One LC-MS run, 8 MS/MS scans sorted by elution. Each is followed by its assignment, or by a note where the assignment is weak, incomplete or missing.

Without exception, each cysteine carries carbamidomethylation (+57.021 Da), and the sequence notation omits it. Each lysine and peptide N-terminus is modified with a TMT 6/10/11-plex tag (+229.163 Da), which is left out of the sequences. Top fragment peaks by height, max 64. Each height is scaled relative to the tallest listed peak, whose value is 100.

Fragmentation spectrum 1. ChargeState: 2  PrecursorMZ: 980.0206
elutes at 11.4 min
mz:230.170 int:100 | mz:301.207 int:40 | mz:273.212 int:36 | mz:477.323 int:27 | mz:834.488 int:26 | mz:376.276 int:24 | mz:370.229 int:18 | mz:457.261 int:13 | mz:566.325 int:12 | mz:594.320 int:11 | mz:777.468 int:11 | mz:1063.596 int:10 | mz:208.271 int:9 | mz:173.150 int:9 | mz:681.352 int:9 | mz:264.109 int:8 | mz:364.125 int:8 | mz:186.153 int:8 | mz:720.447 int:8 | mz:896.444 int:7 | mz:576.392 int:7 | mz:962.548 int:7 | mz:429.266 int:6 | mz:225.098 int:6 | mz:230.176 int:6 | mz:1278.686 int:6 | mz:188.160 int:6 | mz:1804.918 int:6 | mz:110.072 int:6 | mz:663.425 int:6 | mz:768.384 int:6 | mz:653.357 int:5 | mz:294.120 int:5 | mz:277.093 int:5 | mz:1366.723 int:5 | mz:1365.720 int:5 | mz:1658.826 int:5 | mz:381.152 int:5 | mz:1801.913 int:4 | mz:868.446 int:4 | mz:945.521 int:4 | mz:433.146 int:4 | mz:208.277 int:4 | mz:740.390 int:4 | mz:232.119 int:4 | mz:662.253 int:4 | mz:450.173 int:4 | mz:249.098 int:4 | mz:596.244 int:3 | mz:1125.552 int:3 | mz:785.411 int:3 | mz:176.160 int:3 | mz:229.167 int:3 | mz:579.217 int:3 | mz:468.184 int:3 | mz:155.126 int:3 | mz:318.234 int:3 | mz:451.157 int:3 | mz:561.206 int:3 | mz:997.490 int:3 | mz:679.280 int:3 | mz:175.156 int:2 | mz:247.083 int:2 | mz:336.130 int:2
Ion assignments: immonium H = 110.072; int SH = 225.098; intact tag = 230.170; a1 = 273.212; int S[Dehydrated]SH = 294.120; b1 = 301.207; b2 = 370.229; y1 = 376.276; int S[Dehydrated]SHS = 381.152; a3 = 429.266; b3 = 457.261; y2 = 477.323; a4 = 566.325; y3 = 576.392; b4 = 594.320; a5 = 653.357; y4 = 663.425; b5 = 681.352; y5 = 720.447; a6 = 740.390; b6 = 768.384; y6 = 777.468; y7 = 834.488; a7 = 868.446; b7 = 896.444; y8-NH3 = 945.521; y8 = 962.548; b8 = 997.490; y9 = 1063.596; b9 = 1125.552; y11 = 1278.686; y12 = 1365.720; y12 M+1 = 1366.723; y15 = 1658.826
Possible sequences:
#1 AS[Dehydrated]SHSSQTQGGGSVTK (confidence 80%)
#2 ASS[Dehydrated]HSSQTQGGGSVTK (confidence 5%)
The site of the modification is ambiguous.

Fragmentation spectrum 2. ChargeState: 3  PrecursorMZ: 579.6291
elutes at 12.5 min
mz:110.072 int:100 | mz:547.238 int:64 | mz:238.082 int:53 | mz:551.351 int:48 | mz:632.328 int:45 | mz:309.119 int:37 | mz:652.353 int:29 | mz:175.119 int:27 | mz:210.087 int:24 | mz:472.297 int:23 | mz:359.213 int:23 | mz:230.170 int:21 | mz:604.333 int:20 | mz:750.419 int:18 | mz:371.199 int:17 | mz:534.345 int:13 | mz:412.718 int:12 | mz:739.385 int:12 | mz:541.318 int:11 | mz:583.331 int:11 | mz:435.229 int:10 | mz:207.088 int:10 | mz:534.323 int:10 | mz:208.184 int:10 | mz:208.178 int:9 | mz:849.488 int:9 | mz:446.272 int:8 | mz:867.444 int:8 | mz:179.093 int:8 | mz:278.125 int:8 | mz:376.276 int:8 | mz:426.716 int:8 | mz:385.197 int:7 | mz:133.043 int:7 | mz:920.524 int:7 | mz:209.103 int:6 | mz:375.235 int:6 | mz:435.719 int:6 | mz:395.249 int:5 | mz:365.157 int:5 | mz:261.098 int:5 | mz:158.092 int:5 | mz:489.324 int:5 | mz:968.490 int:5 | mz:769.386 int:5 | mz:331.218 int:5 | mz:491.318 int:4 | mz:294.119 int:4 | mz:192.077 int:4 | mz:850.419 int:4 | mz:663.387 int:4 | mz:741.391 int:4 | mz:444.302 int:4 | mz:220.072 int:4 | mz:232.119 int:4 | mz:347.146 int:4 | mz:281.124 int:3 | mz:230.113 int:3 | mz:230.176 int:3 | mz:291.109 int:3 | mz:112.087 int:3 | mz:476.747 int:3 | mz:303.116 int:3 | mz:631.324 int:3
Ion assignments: immonium H = 110.072; immonium R-NH3 = 112.087; immonium C(cam) = 133.043; y1-NH3 = 158.092; y1 = 175.119; int S[Dehydrated]H-CO = 179.093; int S[Dehydrated]H = 207.088; int HA = 209.103; int TQ = 230.113; intact tag = 230.170; int S[Dehydrated]HA = 278.125; int SS[Dehydrated]H = 294.119; a1 = 331.218; b1 = 359.213; int SS[Dehydrated]HA = 365.157; y3 = 375.235; b4²⁺ = 385.197; b5-H2O²⁺ = 426.716; b5²⁺ = 435.719; a2 = 444.302; y4 = 446.272; b2 = 472.297; y5 = 583.331; a3 = 604.333; b3 = 632.328; y6 = 652.353; y7 = 739.385; a4 = 741.391; b4 = 769.386; y8-NH3 = 850.419; y8 = 867.444; y9 = 968.490
Possible sequences:
#1 ELCHTQSS[Dehydrated]HASLR (confidence 85%)

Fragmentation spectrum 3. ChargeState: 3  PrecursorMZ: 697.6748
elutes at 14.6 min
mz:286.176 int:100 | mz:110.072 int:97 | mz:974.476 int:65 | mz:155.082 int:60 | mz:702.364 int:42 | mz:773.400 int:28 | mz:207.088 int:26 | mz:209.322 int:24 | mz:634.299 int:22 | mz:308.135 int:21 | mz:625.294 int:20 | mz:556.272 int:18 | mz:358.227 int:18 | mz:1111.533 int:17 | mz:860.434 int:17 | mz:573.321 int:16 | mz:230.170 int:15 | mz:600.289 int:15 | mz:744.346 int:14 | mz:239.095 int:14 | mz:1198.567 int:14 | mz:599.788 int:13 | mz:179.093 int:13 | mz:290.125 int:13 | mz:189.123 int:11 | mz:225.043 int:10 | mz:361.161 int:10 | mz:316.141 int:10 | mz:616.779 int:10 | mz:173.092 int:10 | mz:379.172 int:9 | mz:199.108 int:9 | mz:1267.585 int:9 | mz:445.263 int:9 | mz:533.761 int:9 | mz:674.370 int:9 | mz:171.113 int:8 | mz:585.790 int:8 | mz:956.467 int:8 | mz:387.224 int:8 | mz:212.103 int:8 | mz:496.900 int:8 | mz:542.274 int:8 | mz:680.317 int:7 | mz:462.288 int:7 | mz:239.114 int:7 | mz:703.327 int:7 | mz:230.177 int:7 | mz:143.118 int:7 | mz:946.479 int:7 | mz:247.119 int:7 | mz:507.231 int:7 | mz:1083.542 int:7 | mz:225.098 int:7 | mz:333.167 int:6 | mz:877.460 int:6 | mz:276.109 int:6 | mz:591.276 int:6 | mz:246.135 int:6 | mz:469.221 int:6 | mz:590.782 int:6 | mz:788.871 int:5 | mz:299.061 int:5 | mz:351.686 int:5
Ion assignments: immonium H = 110.072; int PG = 155.082; y2-H2O = 171.113; int TA = 173.092; int S[Dehydrated]H-CO = 179.093; y2 = 189.123; int TP = 199.108; int S[Dehydrated]H = 207.088; int HS = 225.098; intact tag = 230.170; int HT = 239.114; y3 = 286.176; int S[Dehydrated]HT-H2O = 290.125; int S[Dehydrated]HT = 308.135; b1 = 358.227; int S[Dehydrated]HTA = 379.172; y4 = 387.224; b2 = 445.263; b8²⁺ = 556.272; b3 = 573.321; b9-H2O²⁺ = 590.782; b9-NH3²⁺ = 591.276; b9²⁺ = 599.788; b9²⁺ M+1 = 600.289; b10-H2O²⁺ = 625.294; b10²⁺ = 634.299; a4 = 674.370; b4 = 702.364; b12-H2O²⁺ = 744.346; b5 = 773.400; b13²⁺ = 788.871; b6 = 860.434; a7 = 946.479; b7-H2O = 956.467; b7 = 974.476; a8 = 1083.542; b8 = 1111.533; b9 = 1198.567; b10 = 1267.585
Possible sequences:
#1 QSQEASNHSS[Dehydrated]HTAQTPGI (confidence 75%)
#2 QSQEASNHS[Dehydrated]SHTAQTPGI (confidence 15%)
The site of the modification is ambiguous.

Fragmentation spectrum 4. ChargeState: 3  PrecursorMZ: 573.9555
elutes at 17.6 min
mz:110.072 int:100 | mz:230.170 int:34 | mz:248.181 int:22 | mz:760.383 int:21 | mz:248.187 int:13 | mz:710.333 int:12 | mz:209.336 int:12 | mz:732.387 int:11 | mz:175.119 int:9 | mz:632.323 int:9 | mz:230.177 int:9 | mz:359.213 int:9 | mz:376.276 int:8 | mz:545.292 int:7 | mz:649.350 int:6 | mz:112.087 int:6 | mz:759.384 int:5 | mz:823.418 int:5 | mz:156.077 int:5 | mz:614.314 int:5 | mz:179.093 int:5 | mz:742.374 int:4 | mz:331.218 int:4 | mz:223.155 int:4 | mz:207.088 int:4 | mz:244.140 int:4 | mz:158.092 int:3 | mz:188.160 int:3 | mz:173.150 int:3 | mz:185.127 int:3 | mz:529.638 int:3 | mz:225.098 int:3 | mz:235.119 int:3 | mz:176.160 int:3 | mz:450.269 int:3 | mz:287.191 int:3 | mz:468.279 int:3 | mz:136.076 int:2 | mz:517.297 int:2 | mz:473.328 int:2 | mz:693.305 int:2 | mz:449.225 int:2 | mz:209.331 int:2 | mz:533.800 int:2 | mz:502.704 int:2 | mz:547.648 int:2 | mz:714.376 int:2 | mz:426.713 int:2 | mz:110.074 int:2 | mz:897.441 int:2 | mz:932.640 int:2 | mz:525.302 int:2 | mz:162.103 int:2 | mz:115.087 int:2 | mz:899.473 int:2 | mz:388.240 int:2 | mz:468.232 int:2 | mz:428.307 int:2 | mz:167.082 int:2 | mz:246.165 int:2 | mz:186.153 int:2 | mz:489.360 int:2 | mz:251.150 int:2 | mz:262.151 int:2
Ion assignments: immonium H = 110.072; immonium R-NH3 = 112.087; y1-NH3 = 158.092; y1 = 175.119; int S[Dehydrated]H-CO = 179.093; int S[Dehydrated]H = 207.088; int HI-CO = 223.155; int HS = 225.098; intact tag = 230.170; y2-H2O = 244.140; int HI = 251.150; y2 = 262.151; a1 = 331.218; b1 = 359.213; b5²⁺ = 449.225; y4 = 468.232; a2 = 517.297; b2 = 545.292; b3-H2O = 614.314; b3 = 632.323; y7-NH3 = 693.305; y7 = 710.333; a4 = 732.387; b4-H2O = 742.374; b4 = 760.383; y8 = 823.418; b5 = 897.441
Possible sequences:
#1 EWSQHINGAS[Dehydrated]HSR (confidence 60%)
#2 EWSQHINGASHS[Dehydrated]R (confidence 25%)
The site of the modification is ambiguous.

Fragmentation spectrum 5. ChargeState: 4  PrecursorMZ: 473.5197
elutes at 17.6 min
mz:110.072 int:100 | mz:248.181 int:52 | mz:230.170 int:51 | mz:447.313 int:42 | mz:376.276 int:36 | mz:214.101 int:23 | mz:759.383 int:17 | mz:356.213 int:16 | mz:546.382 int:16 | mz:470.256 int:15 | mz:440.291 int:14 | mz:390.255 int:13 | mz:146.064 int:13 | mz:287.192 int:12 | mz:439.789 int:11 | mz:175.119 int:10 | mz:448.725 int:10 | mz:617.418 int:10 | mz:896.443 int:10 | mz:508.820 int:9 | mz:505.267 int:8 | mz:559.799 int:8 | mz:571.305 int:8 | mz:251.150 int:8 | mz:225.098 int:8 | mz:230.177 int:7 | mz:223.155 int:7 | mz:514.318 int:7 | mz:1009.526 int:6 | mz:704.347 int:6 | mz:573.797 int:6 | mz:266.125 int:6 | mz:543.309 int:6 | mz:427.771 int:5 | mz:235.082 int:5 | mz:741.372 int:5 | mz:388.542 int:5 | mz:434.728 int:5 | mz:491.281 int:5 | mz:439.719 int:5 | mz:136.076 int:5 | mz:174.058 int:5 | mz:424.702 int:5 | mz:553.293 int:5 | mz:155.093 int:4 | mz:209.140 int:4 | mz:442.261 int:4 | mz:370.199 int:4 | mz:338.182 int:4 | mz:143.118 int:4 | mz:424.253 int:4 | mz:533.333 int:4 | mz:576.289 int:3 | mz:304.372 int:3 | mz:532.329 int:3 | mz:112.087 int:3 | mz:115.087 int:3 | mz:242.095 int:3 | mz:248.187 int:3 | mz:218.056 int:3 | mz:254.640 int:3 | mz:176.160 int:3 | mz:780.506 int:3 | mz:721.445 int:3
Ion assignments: immonium H = 110.072; int HL-CO = 223.155; int SH = 225.098; intact tag = 230.170; int HL = 251.150; int HQ = 266.125; b1 = 287.192; int SHL = 338.182; b2 = 356.213; y1 = 376.276; b7-H2O²⁺ = 439.719; a3 = 442.261; y2 = 447.313; b7²⁺ = 448.725; b3 = 470.256; b8²⁺ = 505.267; a4 = 543.309; y3 = 546.382; b4-H2O = 553.293; b4 = 571.305; b9²⁺ = 573.797; y4 = 617.418; b6-H2O = 741.372; b6 = 759.383; b7 = 896.443; b8 = 1009.526
Possible sequences:
#1 GS[Dehydrated]NTTSHLHQAVAK (confidence 90%)

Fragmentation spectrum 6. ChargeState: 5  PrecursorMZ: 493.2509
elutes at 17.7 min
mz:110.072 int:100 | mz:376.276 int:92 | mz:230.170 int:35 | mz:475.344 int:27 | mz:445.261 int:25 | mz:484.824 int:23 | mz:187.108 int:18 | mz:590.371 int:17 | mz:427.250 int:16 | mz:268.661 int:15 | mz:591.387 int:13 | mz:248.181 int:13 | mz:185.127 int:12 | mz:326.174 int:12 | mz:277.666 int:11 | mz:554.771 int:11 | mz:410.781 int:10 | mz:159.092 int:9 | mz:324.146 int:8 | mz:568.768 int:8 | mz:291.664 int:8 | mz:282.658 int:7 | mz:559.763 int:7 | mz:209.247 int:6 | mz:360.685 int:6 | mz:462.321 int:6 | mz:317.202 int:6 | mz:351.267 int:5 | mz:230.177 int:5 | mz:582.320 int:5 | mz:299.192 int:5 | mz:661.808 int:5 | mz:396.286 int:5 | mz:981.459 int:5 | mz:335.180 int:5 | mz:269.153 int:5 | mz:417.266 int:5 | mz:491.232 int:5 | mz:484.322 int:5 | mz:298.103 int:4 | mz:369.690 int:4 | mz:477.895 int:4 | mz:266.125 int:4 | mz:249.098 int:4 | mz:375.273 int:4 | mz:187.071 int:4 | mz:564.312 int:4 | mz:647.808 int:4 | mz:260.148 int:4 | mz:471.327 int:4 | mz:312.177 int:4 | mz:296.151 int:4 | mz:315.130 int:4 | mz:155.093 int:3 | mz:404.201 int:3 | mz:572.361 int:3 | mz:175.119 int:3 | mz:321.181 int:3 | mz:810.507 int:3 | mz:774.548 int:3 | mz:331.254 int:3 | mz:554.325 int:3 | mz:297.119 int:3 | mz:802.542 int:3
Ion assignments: immonium H = 110.072; immonium W = 159.092; int EG = 187.071; intact tag = 230.170; int QH = 266.125; b3-H2O²⁺ = 282.658; b3²⁺ = 291.664; int HW-CO = 296.151; int QEG-H2O = 297.119; int QEG = 315.130; b1 = 317.202; int HW = 324.146; b4-H2O²⁺ = 326.174; b4²⁺ = 335.180; b5-H2O²⁺ = 360.685; b5²⁺ = 369.690; y1 = 376.276; b6-H2O²⁺ = 404.201; a2 = 417.266; b2-H2O = 427.250; b2 = 445.261; y2 = 475.344; b8-H2O²⁺ = 491.232; a3 = 554.325; b9-H2O²⁺ = 559.763; b3-H2O = 564.312; b9²⁺ = 568.768; y3-H2O = 572.361; b3 = 582.320; y3 = 590.371; b10²⁺ = 661.808; b8-H2O = 981.459
Possible sequences:
#1 SQHSS[Dehydrated]SSSHWHQEGVDVK (confidence 35%)
#2 SQHS[Dehydrated]SSSSHWHQEGVDVK (confidence 35%)
#3 SQHSSS[Dehydrated]SSHWHQEGVDVK (confidence 5%)
#4 SQHSSSS[Dehydrated]SHWHQEGVDVK (confidence 5%)
The site of the modification is ambiguous.

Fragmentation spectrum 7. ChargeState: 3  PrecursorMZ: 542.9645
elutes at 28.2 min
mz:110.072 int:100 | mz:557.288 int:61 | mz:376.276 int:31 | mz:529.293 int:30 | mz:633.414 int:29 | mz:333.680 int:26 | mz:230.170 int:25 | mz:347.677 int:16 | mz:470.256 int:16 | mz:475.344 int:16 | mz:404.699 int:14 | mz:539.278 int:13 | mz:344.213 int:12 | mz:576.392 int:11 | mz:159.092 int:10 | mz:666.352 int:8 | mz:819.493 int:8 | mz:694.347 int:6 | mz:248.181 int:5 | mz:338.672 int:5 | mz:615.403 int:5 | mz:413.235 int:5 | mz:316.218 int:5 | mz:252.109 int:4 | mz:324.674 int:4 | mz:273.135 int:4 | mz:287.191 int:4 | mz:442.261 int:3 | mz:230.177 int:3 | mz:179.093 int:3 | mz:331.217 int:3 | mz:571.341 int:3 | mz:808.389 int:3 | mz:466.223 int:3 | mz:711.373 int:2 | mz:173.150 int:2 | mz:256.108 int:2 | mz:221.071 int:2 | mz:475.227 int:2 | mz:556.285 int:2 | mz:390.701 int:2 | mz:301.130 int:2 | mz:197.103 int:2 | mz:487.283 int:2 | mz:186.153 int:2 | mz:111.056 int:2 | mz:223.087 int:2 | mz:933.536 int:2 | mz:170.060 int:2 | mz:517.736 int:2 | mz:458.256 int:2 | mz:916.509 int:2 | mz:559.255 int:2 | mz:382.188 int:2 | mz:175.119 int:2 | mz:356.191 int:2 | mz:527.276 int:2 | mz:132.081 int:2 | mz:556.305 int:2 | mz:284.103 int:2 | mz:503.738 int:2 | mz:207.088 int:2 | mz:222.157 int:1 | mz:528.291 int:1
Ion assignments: immonium H = 110.072; immonium W = 159.092; intact tag = 230.170; int HN = 252.109; int NW-CO = 273.135; b1 = 287.191; int NW = 301.130; a2 = 316.218; b6-H2O²⁺ = 338.672; b2 = 344.213; b6²⁺ = 347.677; y1 = 376.276; b7²⁺ = 404.699; b3 = 413.235; a4 = 442.261; b4 = 470.256; y2 = 475.344; b9-NH3²⁺ = 517.736; a5 = 529.293; b5-H2O = 539.278; b5 = 557.288; y3 = 576.392; y4-H2O = 615.403; y4 = 633.414; a6 = 666.352; b6 = 694.347; b7 = 808.389; y5 = 819.493; y6-NH3 = 916.509; y6 = 933.536
Possible sequences:
#1 GGS[Dehydrated]GSHNWGTVK (confidence 85%)

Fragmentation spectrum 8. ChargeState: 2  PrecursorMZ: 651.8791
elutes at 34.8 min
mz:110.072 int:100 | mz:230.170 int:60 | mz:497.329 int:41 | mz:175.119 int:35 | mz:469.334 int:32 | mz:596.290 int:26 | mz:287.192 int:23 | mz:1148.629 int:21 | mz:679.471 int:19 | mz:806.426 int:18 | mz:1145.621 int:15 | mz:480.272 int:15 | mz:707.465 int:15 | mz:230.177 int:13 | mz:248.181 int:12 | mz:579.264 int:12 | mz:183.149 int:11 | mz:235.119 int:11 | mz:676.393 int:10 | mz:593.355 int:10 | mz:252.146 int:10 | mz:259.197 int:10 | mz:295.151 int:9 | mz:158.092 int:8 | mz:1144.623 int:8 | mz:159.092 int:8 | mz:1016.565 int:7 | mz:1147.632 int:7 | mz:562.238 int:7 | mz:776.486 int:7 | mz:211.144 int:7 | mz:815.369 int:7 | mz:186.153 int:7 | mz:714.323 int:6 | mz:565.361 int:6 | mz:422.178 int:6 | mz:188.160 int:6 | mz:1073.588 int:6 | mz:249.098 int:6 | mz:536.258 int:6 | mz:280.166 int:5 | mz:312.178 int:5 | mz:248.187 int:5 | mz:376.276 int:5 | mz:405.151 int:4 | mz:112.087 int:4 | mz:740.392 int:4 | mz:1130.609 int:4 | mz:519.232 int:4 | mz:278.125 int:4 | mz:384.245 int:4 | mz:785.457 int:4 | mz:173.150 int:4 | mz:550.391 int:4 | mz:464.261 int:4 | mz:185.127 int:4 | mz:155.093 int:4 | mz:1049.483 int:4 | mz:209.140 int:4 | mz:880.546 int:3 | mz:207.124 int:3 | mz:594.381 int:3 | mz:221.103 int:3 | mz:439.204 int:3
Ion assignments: immonium H = 110.072; immonium R-NH3 = 112.087; y1-NH3 = 158.092; y1 = 175.119; int PL-CO = 183.149; int PL = 211.144; intact tag = 230.170; a1 = 259.197; int PLS[Dehydrated] = 280.166; b1 = 287.192; y2-NH3 = 295.151; y2 = 312.178; b2 = 384.245; int S[Dehydrated]SQH = 422.178; a3 = 469.334; b3 = 497.329; y5-NH3 = 579.264; b4 = 594.381; y5 = 596.290; a5 = 679.471; b5 = 707.465; b6 = 776.486; y7 = 806.426; y9 = 1016.565
Possible sequences:
#1 GPLPLS[Dehydrated]SQHR (confidence 60%)
#2 GPLPLSS[Dehydrated]QHR (confidence 30%)
The site of the modification is ambiguous.

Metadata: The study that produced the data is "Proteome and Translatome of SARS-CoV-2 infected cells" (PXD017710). Sample source (organism): Homo sapiens. Sample conditions: run type: fraction series; material: cells; fraction: 8. Enzyme used for proteolysis: trypsin. The instrument in this experiment was Q Exactive HF; ions were fragmented by HCD.